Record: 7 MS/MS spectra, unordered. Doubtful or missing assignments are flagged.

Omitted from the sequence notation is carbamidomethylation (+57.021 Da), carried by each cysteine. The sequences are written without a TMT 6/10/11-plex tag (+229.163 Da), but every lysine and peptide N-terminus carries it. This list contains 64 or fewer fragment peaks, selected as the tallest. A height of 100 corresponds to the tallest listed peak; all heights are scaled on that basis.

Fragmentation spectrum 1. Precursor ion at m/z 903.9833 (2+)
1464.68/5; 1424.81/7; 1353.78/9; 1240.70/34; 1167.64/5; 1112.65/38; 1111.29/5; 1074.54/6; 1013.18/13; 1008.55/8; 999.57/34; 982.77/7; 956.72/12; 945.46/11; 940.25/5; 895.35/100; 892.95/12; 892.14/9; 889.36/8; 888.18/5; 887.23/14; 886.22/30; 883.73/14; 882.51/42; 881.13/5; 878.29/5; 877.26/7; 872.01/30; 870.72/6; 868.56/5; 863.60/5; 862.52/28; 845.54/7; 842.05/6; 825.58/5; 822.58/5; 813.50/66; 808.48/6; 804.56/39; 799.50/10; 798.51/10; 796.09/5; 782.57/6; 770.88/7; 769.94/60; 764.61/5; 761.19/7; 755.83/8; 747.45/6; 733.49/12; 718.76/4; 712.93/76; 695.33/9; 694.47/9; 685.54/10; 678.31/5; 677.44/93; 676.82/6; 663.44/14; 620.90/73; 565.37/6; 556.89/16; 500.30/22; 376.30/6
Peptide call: LFGSVEHLQLANSY
Confidence: 99%
Mods: only the fixed ones
Theoretical neutral mass: 1805.9515 Da
From protein: Lipase maturation factor 2 (Lmf2, Q8C3X8)
Position in protein: 438-451
Protein's organism: Mus musculus
Observed mass: 1805.952 Da
Fragment matches:
1464.68/5 y13+; 1424.81/7 b11+; 1353.78/9 b10+; 1240.70/34 b9+; 1167.64/5 ?; 1112.65/38 b8+; 1111.29/5 ?; 1074.54/6 y9+; 1013.18/13 ?; 1008.55/8 ?; 999.57/34 b7+; 982.77/7 ?; 956.72/12 ?; 945.46/11 y8+; 940.25/5 ?; 895.35/100 precursor-H2O++; 892.95/12 ?; 892.14/9 ?; 889.36/8 ?; 888.18/5 ?; 887.23/14 ?; 886.22/30 ?; 883.73/14 ?; 882.51/42 ?; 881.13/5 ?; 878.29/5 ?; 877.26/7 ?; 872.01/30 ?; 870.72/6 ?; 868.56/5 ?; 863.60/5 b6+ isotope; 862.52/28 b6+; 845.54/7 ?; 842.05/6 ?; 825.58/5 ?; 822.58/5 ?; 813.50/66 b13++; 808.48/6 y7+; 804.56/39 ?; 799.50/10 ?; 798.51/10 ?; 796.09/5 ?; 782.57/6 ?; 770.88/7 ?; 769.94/60 b12++; 764.61/5 ?; 761.19/7 ?; 755.83/8 ?; 747.45/6 ?; 733.49/12 b5+; 718.76/4 ?; 712.93/76 b11++; 695.33/9 y6+; 694.47/9 ?; 685.54/10 ?; 678.31/5 ?; 677.44/93 ?; 676.82/6 ?; 663.44/14 ?; 620.90/73 b9++; 565.37/6 ?; 556.89/16 b8++; 500.30/22 b7++; 376.30/6 ?

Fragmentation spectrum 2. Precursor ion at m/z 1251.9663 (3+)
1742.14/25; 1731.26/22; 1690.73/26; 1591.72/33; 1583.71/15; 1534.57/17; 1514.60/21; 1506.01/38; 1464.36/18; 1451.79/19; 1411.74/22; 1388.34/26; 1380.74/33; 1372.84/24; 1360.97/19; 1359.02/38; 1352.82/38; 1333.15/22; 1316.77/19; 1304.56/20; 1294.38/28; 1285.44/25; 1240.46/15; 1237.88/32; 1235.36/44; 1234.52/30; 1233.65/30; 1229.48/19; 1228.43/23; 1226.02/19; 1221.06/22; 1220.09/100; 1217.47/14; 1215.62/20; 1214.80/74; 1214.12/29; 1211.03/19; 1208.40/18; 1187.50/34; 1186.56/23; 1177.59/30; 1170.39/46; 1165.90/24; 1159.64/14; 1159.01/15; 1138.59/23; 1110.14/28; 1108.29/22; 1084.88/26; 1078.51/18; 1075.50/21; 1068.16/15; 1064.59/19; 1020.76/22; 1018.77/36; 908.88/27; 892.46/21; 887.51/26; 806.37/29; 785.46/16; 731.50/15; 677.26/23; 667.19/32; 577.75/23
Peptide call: NRQFTCKPGVANRGFSGCSAVLSGGSSSSYR as its M+1 isotope
Confidence: 60%
Observed mass: 3752.877 Da (M+1 peak)
Fragment matches:
1742.14/25 ?; 1731.26/22 ?; 1690.73/26 ?; 1591.72/33 ?; 1583.71/15 ?; 1534.57/17 b25++; 1514.60/21 ?; 1506.01/38 b24++; 1464.36/18 ?; 1451.79/19 ?; 1411.74/22 ?; 1388.34/26 ?; 1380.74/33 ?; 1372.84/24 ?; 1360.97/19 ?; 1359.02/38 y25++; 1352.82/38 ?; 1333.15/22 ?; 1316.77/19 ?; 1304.56/20 ?; 1294.38/28 ?; 1285.44/25 ?; 1240.46/15 ?; 1237.88/32 ?; 1235.36/44 ?; 1234.52/30 ?; 1233.65/30 ?; 1229.48/19 ?; 1228.43/23 ?; 1226.02/19 ?; 1221.06/22 ?; 1220.09/100 ?; 1217.47/14 ?; 1215.62/20 ?; 1214.80/74 ?; 1214.12/29 ?; 1211.03/19 ?; 1208.40/18 ?; 1187.50/34 ?; 1186.56/23 ?; 1177.59/30 ?; 1170.39/46 y12+; 1165.90/24 ?; 1159.64/14 b17-H2O++; 1159.01/15 ?; 1138.59/23 ?; 1110.14/28 ?; 1108.29/22 ?; 1084.88/26 ?; 1078.51/18 ?; 1075.50/21 ?; 1068.16/15 ?; 1064.59/19 ?; 1020.76/22 ?; 1018.77/36 y20++; 908.88/27 ?; 892.46/21 ?; 887.51/26 y9+; 806.37/29 ?; 785.46/16 ?; 731.50/15 ?; 677.26/23 ?; 667.19/32 ?; 577.75/23 ?

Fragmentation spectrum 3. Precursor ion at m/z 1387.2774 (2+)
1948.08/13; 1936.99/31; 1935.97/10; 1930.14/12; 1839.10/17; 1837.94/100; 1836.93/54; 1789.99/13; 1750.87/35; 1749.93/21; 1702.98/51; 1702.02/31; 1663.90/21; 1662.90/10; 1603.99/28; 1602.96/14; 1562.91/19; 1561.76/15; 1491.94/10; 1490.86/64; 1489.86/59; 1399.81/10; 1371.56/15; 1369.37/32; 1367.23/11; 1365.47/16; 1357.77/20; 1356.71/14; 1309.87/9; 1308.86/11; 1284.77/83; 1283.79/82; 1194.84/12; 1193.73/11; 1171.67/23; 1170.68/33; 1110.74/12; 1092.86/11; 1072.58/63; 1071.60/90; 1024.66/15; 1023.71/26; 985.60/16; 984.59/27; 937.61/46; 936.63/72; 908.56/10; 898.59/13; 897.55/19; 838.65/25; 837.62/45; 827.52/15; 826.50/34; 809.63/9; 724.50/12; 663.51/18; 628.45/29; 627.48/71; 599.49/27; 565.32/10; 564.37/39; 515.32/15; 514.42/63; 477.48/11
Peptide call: VANLPLVSSTYDLVSSAYVSTK as its M+1 isotope
Confidence: 99%
Mods: only the fixed ones
Theoretical neutral mass: 2771.5363 Da
From protein: Perilipin-2 (Plin2, P43883)
Position in protein: 16-37
Protein's organism: Mus musculus
Observed mass: 2772.540 Da (M+1 peak)
Fragment matches:
1948.08/13 ?; 1936.99/31 ?; 1935.97/10 y16+; 1930.14/12 b17-NH3+; 1839.10/17 ?; 1837.94/100 ?; 1836.93/54 y15+; 1789.99/13 ?; 1750.87/35 ?; 1749.93/21 y14+; 1702.98/51 ?; 1702.02/31 b14+; 1663.90/21 ?; 1662.90/10 y13+; 1603.99/28 ?; 1602.96/14 b13+; 1562.91/19 ?; 1561.76/15 y12+; 1491.94/10 ?; 1490.86/64 b12+ isotope; 1489.86/59 b12+; 1399.81/10 ?; 1371.56/15 ?; 1369.37/32 ?; 1367.23/11 ?; 1365.47/16 ?; 1357.77/20 b11-NH3+; 1356.71/14 b11-H2O+; 1309.87/9 ?; 1308.86/11 ?; 1284.77/83 ?; 1283.79/82 y10+; 1194.84/12 b10-NH3+; 1193.73/11 b10-H2O+; 1171.67/23 y9+ isotope; 1170.68/33 y9+; 1110.74/12 b9+; 1092.86/11 ?; 1072.58/63 y8+ isotope; 1071.60/90 y8+; 1024.66/15 b8+ isotope; 1023.71/26 b8+; 985.60/16 y7+ isotope; 984.59/27 y7+; 937.61/46 b7+ isotope; 936.63/72 b7+; 908.56/10 a7+; 898.59/13 y6+ isotope; 897.55/19 y6+; 838.65/25 b6+ isotope; 837.62/45 b6+; 827.52/15 y5+ isotope; 826.50/34 y5+; 809.63/9 a6+; 724.50/12 b5+; 663.51/18 y4+; 628.45/29 b4+ isotope; 627.48/71 b4+; 599.49/27 a4+; 565.32/10 y3+ isotope; 564.37/39 y3+; 515.32/15 b3+ isotope; 514.42/63 b3+; 477.48/11 y2+

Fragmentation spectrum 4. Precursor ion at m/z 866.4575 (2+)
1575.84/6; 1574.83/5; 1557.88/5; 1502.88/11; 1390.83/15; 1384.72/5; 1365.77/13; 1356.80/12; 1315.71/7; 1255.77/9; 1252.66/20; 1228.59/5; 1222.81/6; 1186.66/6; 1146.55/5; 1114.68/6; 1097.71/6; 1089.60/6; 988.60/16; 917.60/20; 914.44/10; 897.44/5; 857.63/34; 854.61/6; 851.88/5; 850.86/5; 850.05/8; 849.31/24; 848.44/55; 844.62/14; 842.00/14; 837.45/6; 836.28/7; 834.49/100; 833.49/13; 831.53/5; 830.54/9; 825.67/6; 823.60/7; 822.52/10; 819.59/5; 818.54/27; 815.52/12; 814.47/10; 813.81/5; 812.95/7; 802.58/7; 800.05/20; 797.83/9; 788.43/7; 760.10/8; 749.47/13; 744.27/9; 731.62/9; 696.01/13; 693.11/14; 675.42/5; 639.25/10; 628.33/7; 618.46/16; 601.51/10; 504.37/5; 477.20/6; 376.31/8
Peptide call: HIYTALEEEIER
Confidence: 99%
Mods: only the fixed ones
Theoretical neutral mass: 1730.9042 Da
From protein: Heme oxygenase 1 (Hmox1, P14901)
Position in protein: 56-67
Protein's organism: Mus musculus
Observed mass: 1730.900 Da
Fragment matches:
1575.84/6 ?; 1574.83/5 ?; 1557.88/5 b11+; 1502.88/11 ?; 1390.83/15 ?; 1384.72/5 ?; 1365.77/13 y11+; 1356.80/12 ?; 1315.71/7 b9+; 1255.77/9 ?; 1252.66/20 y10+; 1228.59/5 ?; 1222.81/6 ?; 1186.66/6 b8+; 1146.55/5 ?; 1114.68/6 ?; 1097.71/6 ?; 1089.60/6 y9+; 988.60/16 y8+; 917.60/20 y7+; 914.44/10 ?; 897.44/5 ?; 857.63/34 precursor-H2O++; 854.61/6 ?; 851.88/5 ?; 850.86/5 ?; 850.05/8 ?; 849.31/24 ?; 848.44/55 ?; 844.62/14 ?; 842.00/14 ?; 837.45/6 ?; 836.28/7 ?; 834.49/100 ?; 833.49/13 ?; 831.53/5 ?; 830.54/9 ?; 825.67/6 ?; 823.60/7 ?; 822.52/10 ?; 819.59/5 ?; 818.54/27 ?; 815.52/12 b5+; 814.47/10 ?; 813.81/5 ?; 812.95/7 ?; 802.58/7 ?; 800.05/20 ?; 797.83/9 ?; 788.43/7 ?; 760.10/8 ?; 749.47/13 ?; 744.27/9 ?; 731.62/9 ?; 696.01/13 ?; 693.11/14 ?; 675.42/5 y5+; 639.25/10 ?; 628.33/7 ?; 618.46/16 ?; 601.51/10 ?; 504.37/5 ?; 477.20/6 ?; 376.31/8 ?

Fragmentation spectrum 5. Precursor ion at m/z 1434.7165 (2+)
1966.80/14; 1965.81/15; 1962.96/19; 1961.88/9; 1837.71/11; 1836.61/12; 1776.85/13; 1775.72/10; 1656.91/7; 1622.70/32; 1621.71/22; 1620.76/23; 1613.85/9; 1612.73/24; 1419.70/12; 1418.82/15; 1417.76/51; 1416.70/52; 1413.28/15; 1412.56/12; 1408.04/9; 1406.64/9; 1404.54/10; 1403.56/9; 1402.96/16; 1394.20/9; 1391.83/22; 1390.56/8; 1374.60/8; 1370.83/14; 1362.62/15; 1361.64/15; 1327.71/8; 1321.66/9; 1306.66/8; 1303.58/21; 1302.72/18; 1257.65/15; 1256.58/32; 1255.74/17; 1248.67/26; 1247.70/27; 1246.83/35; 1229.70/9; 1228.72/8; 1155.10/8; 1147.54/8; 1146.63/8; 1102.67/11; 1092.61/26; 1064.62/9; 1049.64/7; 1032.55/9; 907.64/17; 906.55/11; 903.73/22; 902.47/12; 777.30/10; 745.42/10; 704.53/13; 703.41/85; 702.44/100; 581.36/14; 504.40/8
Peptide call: STYPVEWYYSDTN(deam)ESIPTQK as its M+1 isotope
Confidence: 85%
Mods: deamidation on N13
Theoretical neutral mass: 2866.3955 Da
From protein: Interleukin-1 receptor-like 1 (Il1rl1, P14719)
Position in protein: 48-67
Protein's organism: Mus musculus
Observed mass: 2867.418 Da (M+1 peak)
Fragment matches:
1966.80/14 b14+ isotope; 1965.81/15 b14+; 1962.96/19 ?; 1961.88/9 y14+; 1837.71/11 ?; 1836.61/12 ?; 1776.85/13 y13+ isotope; 1775.72/10 y13+; 1656.91/7 ?; 1622.70/32 ?; 1621.71/22 b11+ isotope; 1620.76/23 b11+; 1613.85/9 y12+ isotope; 1612.73/24 y12+; 1419.70/12 ?; 1418.82/15 ?; 1417.76/51 ?; 1416.70/52 ?; 1413.28/15 ?; 1412.56/12 ?; 1408.04/9 ?; 1406.64/9 ?; 1404.54/10 ?; 1403.56/9 ?; 1402.96/16 ?; 1394.20/9 ?; 1391.83/22 ?; 1390.56/8 a9+; 1374.60/8 ?; 1370.83/14 ?; 1362.62/15 y10+; 1361.64/15 ?; 1327.71/8 ?; 1321.66/9 ?; 1306.66/8 ?; 1303.58/21 ?; 1302.72/18 ?; 1257.65/15 ?; 1256.58/32 ?; 1255.74/17 b8+; 1248.67/26 ?; 1247.70/27 ?; 1246.83/35 ?; 1229.70/9 y9-H2O+; 1228.72/8 ?; 1155.10/8 ?; 1147.54/8 ?; 1146.63/8 y8+; 1102.67/11 ?; 1092.61/26 b7+; 1064.62/9 a7+; 1049.64/7 ?; 1032.55/9 ?; 907.64/17 ?; 906.55/11 b6+; 903.73/22 ?; 902.47/12 y6+; 777.30/10 b5+; 745.42/10 ?; 704.53/13 ?; 703.41/85 ?; 702.44/100 y4+; 581.36/14 b3+; 504.40/8 y2+

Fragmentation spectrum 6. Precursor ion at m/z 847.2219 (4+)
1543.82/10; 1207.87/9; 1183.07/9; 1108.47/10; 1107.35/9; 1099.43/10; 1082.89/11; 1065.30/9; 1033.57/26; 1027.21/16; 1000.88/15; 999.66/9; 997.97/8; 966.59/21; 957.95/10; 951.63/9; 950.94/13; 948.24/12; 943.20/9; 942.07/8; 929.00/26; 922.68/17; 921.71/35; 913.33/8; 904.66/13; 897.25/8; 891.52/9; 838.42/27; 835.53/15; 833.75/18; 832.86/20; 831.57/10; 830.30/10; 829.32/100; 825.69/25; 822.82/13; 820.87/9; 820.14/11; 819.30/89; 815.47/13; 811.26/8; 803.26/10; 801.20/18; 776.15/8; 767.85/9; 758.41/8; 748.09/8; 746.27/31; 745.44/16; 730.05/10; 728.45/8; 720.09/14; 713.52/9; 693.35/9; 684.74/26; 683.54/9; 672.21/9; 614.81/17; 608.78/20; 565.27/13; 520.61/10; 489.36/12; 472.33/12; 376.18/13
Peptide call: AAAEVGINSETIVKPASVSEEELLNSIR as its M+1 isotope
Confidence: 65%
Other contenders: LPCTAKGTPQPSVHWVLYDGTELK as its M+1 isotope (10%)
Another sequence also explains some of the peaks.
Observed mass: 3384.858 Da (M+1 peak)
Fragment matches (top candidate):
1543.82/10 y14+; 1207.87/9 ?; 1183.07/9 ?; 1108.47/10 ?; 1107.35/9 ?; 1099.43/10 ?; 1082.89/11 ?; 1065.30/9 ?; 1033.57/26 ?; 1027.21/16 ?; 1000.88/15 y16++; 999.66/9 ?; 997.97/8 ?; 966.59/21 ?; 957.95/10 ?; 951.63/9 ?; 950.94/13 y15++; 948.24/12 ?; 943.20/9 ?; 942.07/8 ?; 929.00/26 ?; 922.68/17 ?; 921.71/35 b14++; 913.33/8 ?; 904.66/13 ?; 897.25/8 ?; 891.52/9 ?; 838.42/27 ?; 835.53/15 ?; 833.75/18 ?; 832.86/20 ?; 831.57/10 ?; 830.30/10 ?; 829.32/100 ?; 825.69/25 ?; 822.82/13 ?; 820.87/9 ?; 820.14/11 ?; 819.30/89 ?; 815.47/13 ?; 811.26/8 ?; 803.26/10 ?; 801.20/18 ?; 776.15/8 ?; 767.85/9 ?; 758.41/8 ?; 748.09/8 ?; 746.27/31 ?; 745.44/16 ?; 730.05/10 ?; 728.45/8 b6+; 720.09/14 ?; 713.52/9 ?; 693.35/9 ?; 684.74/26 ?; 683.54/9 ?; 672.21/9 ?; 614.81/17 ?; 608.78/20 ?; 565.27/13 ?; 520.61/10 ?; 489.36/12 y4+; 472.33/12 y4-NH3+; 376.18/13 ?

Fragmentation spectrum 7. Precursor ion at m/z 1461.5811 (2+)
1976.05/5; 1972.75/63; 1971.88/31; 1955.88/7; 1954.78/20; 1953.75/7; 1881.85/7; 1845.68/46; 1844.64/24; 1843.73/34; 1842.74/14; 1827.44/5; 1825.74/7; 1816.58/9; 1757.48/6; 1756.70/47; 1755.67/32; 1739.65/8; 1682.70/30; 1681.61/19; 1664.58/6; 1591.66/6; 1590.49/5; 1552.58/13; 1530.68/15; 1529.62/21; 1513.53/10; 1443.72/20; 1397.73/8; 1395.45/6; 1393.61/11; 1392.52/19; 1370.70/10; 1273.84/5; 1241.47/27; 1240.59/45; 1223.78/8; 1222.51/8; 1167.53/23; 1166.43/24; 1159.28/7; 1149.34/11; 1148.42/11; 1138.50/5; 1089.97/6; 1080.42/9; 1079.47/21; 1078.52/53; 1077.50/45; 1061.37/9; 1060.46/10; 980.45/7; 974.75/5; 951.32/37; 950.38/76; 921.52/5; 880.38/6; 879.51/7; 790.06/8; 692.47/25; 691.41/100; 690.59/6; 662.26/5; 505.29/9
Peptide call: DCADGSDESPECEYPTCGPNEFR as its M+1 isotope
Confidence: 99%
Mods: only the fixed ones
Theoretical neutral mass: 2920.1425 Da
From protein: Prolow-density lipoprotein receptor-related protein 1 (Lrp1, Q91ZX7)
Position in protein: 2843-2865
Protein's organism: Mus musculus
Observed mass: 2921.148 Da (M+1 peak)
Fragment matches:
1976.05/5 ?; 1972.75/63 ?; 1971.88/31 y16+; 1955.88/7 y16-NH3+ isotope; 1954.78/20 y16-NH3+; 1953.75/7 y16-H2O+; 1881.85/7 ?; 1845.68/46 ?; 1844.64/24 ?; 1843.73/34 ?; 1842.74/14 y15+; 1827.44/5 ?; 1825.74/7 y15-NH3+; 1816.58/9 ?; 1757.48/6 ?; 1756.70/47 ?; 1755.67/32 y14+; 1739.65/8 ?; 1682.70/30 ?; 1681.61/19 b13+; 1664.58/6 b13-NH3+; 1591.66/6 ?; 1590.49/5 ?; 1552.58/13 b12+; 1530.68/15 y12+ isotope; 1529.62/21 y12+; 1513.53/10 ?; 1443.72/20 ?; 1397.73/8 ?; 1395.45/6 ?; 1393.61/11 b11+ isotope; 1392.52/19 b11+; 1370.70/10 ?; 1273.84/5 ?; 1241.47/27 y10+ isotope; 1240.59/45 y10+; 1223.78/8 ?; 1222.51/8 y10-H2O+; 1167.53/23 ?; 1166.43/24 b9+; 1159.28/7 ?; 1149.34/11 ?; 1148.42/11 b9-H2O+; 1138.50/5 a9+; 1089.97/6 ?; 1080.42/9 b8+ isotope; 1079.47/21 b8+; 1078.52/53 y18-H2O++; 1077.50/45 y9+; 1061.37/9 ?; 1060.46/10 y9-NH3+; 980.45/7 y8+; 974.75/5 ?; 951.32/37 b7+ isotope; 950.38/76 b7+; 921.52/5 ?; 880.38/6 ?; 879.51/7 y7+; 790.06/8 ?; 692.47/25 b4+ isotope; 691.41/100 b4+; 690.59/6 ?; 662.26/5 y5+; 505.29/9 b2+

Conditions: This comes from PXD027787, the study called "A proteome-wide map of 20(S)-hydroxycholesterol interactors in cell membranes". Sample: Mus musculus. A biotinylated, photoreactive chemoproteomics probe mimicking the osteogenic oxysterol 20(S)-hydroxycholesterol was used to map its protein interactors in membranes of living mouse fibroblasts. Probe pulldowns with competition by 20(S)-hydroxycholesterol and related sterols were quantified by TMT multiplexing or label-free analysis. Experimental condition: strain: NIH3T3; material: cell lysate; extract: biotinylated 20(S)-hydroxycholesterol probe pulldown; method: TMT6plex labelling, real-time search. Digest: trypsin. Fragmentation type: CID. Fragment tolerance: 0.5 m/z.